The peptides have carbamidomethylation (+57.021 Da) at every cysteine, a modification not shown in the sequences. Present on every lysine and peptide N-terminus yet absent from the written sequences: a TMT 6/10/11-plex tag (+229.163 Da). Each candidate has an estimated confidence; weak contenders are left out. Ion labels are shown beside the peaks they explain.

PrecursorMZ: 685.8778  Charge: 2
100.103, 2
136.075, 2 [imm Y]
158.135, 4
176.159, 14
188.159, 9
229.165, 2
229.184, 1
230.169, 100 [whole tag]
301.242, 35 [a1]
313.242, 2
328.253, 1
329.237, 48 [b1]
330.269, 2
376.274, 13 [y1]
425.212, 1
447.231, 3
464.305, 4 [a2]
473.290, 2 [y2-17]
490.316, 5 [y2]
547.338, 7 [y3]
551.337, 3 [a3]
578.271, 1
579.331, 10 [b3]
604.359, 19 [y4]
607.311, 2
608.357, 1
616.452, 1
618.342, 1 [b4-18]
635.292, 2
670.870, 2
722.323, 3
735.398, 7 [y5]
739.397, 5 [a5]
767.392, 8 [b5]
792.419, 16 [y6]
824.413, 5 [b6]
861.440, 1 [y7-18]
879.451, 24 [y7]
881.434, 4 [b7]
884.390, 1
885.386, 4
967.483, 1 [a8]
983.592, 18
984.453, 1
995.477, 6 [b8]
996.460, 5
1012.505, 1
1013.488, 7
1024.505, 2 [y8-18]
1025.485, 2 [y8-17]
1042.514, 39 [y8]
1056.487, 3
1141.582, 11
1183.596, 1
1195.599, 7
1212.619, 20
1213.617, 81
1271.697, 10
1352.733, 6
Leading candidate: VYSGMGGNK
Reliability: high, 99%
Modified residues: only the fixed ones
Calculated monoisotopic mass: 1369.7430 Da
Share of listed intensity explained: 62%
Bond coverage: 8 of 8
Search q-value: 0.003
From protein: BPTI/Kunitz inhibitor domain-containing protein (NEMVEDRAFT_v1g49454, A7SCV2)
Organism: Nematostella vectensis
Neutral mass: 1369.741 Da
Peptide ends: one end was not made by the enzyme
Residues whose order the peaks leave open: none

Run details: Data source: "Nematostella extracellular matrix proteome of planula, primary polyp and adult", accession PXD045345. This one is from Nematostella vectensis. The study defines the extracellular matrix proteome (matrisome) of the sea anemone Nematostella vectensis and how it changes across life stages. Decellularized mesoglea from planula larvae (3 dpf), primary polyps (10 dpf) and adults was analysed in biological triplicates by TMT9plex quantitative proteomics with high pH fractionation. The sample: material: decellularized mesoglea (extracellular matrix). The proteins underwent trypsin digestion. The mass spectrometer was Q Exactive.